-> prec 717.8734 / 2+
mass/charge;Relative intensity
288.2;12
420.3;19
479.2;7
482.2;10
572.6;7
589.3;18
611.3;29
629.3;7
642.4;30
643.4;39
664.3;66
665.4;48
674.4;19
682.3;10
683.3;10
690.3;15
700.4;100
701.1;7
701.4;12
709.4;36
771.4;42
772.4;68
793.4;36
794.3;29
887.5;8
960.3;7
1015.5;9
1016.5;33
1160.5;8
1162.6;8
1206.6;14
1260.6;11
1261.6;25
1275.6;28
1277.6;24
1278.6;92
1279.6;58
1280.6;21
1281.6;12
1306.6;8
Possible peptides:
* (tmtpro)-DEDEPLSAVR (confidence 90%)
Elemental formula: C54[13C]7H100N14[15N]2O23; Monoisotopic mass: 1433.7323 Da; Explained intensity: 20%; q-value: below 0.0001; Protein: Sorbitol-6-phosphate 2-dehydrogenase (KY5_4943c, A0A291QE23); Protein's organism: Streptomyces formicae
Ions assigned: [(420.3, "b(1)"), (642.4, "y(6)"), (664.3, "b(3)"), (771.4, "y(7)"), (793.4, "b(4)"), (1015.5, "y(9)"), (1260.6, "b(9)")]

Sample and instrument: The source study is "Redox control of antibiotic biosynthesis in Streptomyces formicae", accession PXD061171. The sample comes from Streptomyces formicae. Sample conditions: material: whole-cell biomass; medium: SFM agar; time: 5 days growth. Digestion enzyme: trypsin. Acquisition details: instrument Orbitrap Eclipse, fragmentation CID. The fragment scans are low resolution (about ±0.5 m/z).